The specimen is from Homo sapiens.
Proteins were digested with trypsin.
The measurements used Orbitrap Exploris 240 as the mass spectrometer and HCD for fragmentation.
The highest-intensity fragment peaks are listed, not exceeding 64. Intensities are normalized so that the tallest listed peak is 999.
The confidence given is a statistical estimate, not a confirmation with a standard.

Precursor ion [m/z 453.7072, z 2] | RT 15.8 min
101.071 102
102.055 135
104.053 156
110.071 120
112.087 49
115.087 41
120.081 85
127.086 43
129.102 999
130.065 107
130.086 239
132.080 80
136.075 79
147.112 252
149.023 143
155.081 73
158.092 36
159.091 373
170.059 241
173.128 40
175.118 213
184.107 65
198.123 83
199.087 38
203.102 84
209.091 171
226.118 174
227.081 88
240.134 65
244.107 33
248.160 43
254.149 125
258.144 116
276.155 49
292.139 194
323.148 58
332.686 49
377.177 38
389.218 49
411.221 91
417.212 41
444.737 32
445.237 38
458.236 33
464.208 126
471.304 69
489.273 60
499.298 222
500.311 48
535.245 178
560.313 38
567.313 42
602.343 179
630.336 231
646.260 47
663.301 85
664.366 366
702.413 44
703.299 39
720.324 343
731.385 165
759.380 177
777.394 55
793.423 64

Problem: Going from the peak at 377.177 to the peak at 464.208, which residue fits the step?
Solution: The distance between the peaks is 87.031, which fits the residue mass of serine (S), 87.032.

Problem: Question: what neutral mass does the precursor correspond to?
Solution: Computed: 905.400 Da. Method: (m/z − 1.00728) × 2.

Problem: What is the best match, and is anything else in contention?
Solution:
1. WGQASSDR - 0.99

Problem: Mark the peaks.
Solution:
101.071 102 imm. Q
102.055 135 unknown
104.053 156 unknown
110.071 120 unknown
112.087 49 imm. R-NH3
115.087 41 unknown
120.081 85 unknown
127.086 43 unknown
129.102 999 unknown
130.065 107 unknown
130.086 239 unknown
132.080 80 unknown
136.075 79 unknown
147.112 252 unknown
149.023 143 unknown
155.081 73 unknown
158.092 36 y1-NH3
159.091 373 imm. W
170.059 241 unknown
173.128 40 unknown
175.118 213 y1
184.107 65 unknown
198.123 83 unknown
199.087 38 unknown
203.102 84 unknown
209.091 171 unknown
226.118 174 unknown
227.081 88 unknown
240.134 65 unknown
244.107 33 b2
248.160 43 unknown
254.149 125 unknown
258.144 116 unknown
276.155 49 unknown
292.139 194 unknown
323.148 58 y6-H2O++
332.686 49 unknown
377.177 38 y3
389.218 49 unknown
411.221 91 unknown
417.212 41 unknown
444.737 32 unknown
445.237 38 unknown
458.236 33 unknown
464.208 126 y4
471.304 69 unknown
489.273 60 unknown
499.298 222 unknown
500.311 48 unknown
535.245 178 y5
560.313 38 unknown
567.313 42 unknown
602.343 179 unknown
630.336 231 unknown
646.260 47 unknown
663.301 85 y6
664.366 366 unknown
702.413 44 unknown
703.299 39 y7-NH3
720.324 343 y7
731.385 165 unknown
759.380 177 unknown
777.394 55 unknown
793.423 64 unknown

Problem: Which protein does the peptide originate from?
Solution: Zinc finger protein 48 (ZNF48, Q96MX3), residues 103 to 110.

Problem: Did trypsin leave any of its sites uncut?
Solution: Missed cleavages: none.

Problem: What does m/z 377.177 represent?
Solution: The ion at m/z 377.177 is y3, corresponding to the last 3 residues (SDR), charge 1+.

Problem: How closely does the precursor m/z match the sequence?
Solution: That is an error of +0.8 ppm, since the calculated m/z is 453.7068.